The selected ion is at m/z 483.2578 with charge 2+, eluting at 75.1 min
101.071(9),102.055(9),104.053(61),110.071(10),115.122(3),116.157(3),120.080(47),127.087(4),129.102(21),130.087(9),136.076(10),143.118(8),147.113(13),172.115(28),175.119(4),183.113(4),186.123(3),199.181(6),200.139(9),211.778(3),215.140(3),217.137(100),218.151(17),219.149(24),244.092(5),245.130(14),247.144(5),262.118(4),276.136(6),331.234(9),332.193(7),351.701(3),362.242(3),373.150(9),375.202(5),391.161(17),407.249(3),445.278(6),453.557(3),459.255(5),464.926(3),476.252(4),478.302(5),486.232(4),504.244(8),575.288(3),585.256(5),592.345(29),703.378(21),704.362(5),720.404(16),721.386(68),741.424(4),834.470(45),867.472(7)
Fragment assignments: a2 at 217.137, y6 at 721.386, M immonium at 104.053, F immonium at 120.080, y7 at 834.470, y5 at 592.345, y6-H2O at 703.378, y1-H2O at 129.102, y2 at 218.151, internal ENF at 391.161, b2 at 245.130, y1 at 147.113, y2-H2O at 200.139, E immonium at 102.055, y3 at 331.234, internal ENF-H2O at 373.150, y1-NH3 at 130.087, internal LENF at 504.244, y4 at 478.302, y6-NH3 at 704.362, internal EN at 244.092, internal NF at 262.118
Match: MLENFLAK
Estimated probability: 99%
Not ruled out: none close
Modifications: none; Molecular formula: C44H72N10O12S; Theoretical neutral mass: 964.5052 Da; Precursor mass error: -4.3 ppm; Matched intensity: 71%; Bonds covered: 7 of 7; Measured neutral mass: 964.501 Da; Order taken from the database: none
Apparently also in the isolation window: VFQFLNAK, 2+, precursor 483.77. Ions: b2 at 247.144, y3 at 332.193, b3 at 375.202, y4 at 445.278, y6 at 720.404, y7 at 867.472

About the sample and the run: organism=Cricetulus griseus. Cells were lysed in RIPA buffer with sonication, then digested with trypsin by semi-automated SP3. Peptides were separated by nano C18 reversed-phase LC with a 150 min gradient and analysed by Orbitrap DDA (top 20 HCD) in positive mode. The sample: strain: CHO-K1 (monoclonal antibody producing); material: cells; medium: SFM-II; treatment: 37 °C (no shift). The protease here was trypsin. Fragmentation by HCD; spectra measured on Orbitrap Eclipse.